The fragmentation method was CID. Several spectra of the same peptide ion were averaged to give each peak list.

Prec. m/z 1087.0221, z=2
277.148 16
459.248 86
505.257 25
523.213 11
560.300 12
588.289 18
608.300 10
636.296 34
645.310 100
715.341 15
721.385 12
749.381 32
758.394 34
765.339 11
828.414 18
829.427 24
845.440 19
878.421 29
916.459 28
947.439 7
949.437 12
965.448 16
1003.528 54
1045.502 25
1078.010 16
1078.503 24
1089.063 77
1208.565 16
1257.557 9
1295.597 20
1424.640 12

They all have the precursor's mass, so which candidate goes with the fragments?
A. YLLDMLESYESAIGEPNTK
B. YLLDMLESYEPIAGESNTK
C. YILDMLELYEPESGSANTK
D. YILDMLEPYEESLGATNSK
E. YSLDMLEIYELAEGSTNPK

A, peptide YLLDMLESYESAIGEPNTK. b and y ions matched to peaks: 17 for A, 12 for B, 7 for C, 7 for D and 6 for E.

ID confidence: 0.99
Fragment ions: b2+ 277.148, y4+ 459.248, b4+ 505.257, y5+ 588.289, a5+ 608.300, b5+ 636.296, y6+ 645.310, a6+ 721.385, b6+ 749.381, y7+ 758.394, y8+ 829.427, b7+ 878.421, y9+ 916.459, b8-H2O+ 947.439, b8+ 965.448, y10+ 1045.502, precursor-H2O++ 1078.010, precursor-NH3++ 1078.503, y11+ 1208.565, b10+ 1257.557, y12+ 1295.597, y13+ 1424.640